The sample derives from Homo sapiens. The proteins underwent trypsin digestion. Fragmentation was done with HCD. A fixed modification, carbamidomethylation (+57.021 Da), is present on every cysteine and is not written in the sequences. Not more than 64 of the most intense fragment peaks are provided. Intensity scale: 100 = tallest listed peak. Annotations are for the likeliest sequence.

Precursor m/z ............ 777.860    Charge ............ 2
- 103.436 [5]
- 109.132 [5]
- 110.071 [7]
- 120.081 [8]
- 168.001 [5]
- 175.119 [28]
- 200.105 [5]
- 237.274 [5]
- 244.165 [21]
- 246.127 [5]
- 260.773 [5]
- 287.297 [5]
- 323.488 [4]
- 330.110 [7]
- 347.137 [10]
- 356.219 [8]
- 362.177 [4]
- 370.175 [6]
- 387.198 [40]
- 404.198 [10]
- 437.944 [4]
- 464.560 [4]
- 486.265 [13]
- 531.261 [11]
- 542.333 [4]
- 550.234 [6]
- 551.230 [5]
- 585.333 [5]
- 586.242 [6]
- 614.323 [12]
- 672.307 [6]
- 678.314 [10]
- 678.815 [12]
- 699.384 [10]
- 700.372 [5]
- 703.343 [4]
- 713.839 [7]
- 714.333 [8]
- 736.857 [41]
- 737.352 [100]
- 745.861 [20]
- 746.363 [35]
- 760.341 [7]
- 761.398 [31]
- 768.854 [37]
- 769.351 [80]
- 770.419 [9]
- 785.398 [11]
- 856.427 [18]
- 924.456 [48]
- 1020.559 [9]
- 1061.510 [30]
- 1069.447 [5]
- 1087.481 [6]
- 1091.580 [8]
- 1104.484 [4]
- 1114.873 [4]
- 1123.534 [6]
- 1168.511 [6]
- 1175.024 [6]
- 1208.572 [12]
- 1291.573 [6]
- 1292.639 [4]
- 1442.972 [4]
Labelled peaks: Imm-H = 110.071, Imm-F = 120.081, y1 = 175.119, b2 = 200.105, b3-NH3 = 330.110, b3 = 347.137, y3-NH3 = 370.175, y3 = 387.198, y4 = 486.265, y8++ = 531.261, y5 = 614.323, y10++ = 678.314, y10++ M+1 = 678.815, y11++ = 713.839, precursor-CH4SO++ = 745.861, precursor-CH4SO++ M+1 = 746.363, y6 = 761.398, precursor-H2O++ = 768.854, precursor-NH3++ = 769.351, y7 = 924.456, y8 = 1061.510, b8 = 1069.447, b9 = 1168.511, y9 = 1208.572
Assignment: QAM[+15.9949]FHYFQVPDR
Est. probability: 0.99
Modified residues: oxidation on M3 | Elemental formula: C71H99N19O19S | Theoretical neutral mass: 1553.7085 Da | Share of listed intensity explained: 55% | From protein: N-acetyl-D-glucosamine kinase (NAGK, Q9UJ70) | Organism: Homo sapiens